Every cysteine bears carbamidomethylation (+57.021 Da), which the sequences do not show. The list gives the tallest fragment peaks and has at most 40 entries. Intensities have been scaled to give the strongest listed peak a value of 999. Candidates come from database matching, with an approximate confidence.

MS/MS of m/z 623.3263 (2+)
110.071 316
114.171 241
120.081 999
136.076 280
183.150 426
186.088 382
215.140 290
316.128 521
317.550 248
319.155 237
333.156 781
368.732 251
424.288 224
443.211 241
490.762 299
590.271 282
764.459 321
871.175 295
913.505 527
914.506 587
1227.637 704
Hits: {"QGFPIIFHGVM": "85%"}
Modified residues: none
Monoisotopic mass: 1244.6376 Da
Error: +0.4 ppm
Share of listed intensity explained: 58%
Backbone bonds with an ion: 4 of 10
Protein match: Helicase MOV-10 (MOV10, Q9HCE1)
Peptide ends: one end was not made by the enzyme
Peaks accounted for: 110.071 is Imm-H | 120.081 is Imm-F | 186.088 is b2 | 316.128 is b3-NH3 | 333.156 is b3 | 443.211 is y4 | 490.762 is b9-NH3 2+ | 590.271 is y5 | 913.505 is y8 | 914.506 is y8 M+1

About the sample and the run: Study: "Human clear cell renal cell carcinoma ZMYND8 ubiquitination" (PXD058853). The analysed material came from Homo sapiens. The study asks how the ubiquitin ligase adaptor SPOP modifies ZMYND8 in clear cell renal cell carcinoma and drives mTOR inhibitor resistance. For this dataset, tagged ZMYND8 was co-expressed with ubiquitin and SPOP in 293T cells and immunopurified (anti-HA or anti-Flag) to map ubiquitination sites. Cleaved with trypsin. The instrument in this experiment was LTQ Orbitrap Elite. Multiply charged fragments may be listed at their singly charged m/z, since the data were charge-deconvoluted.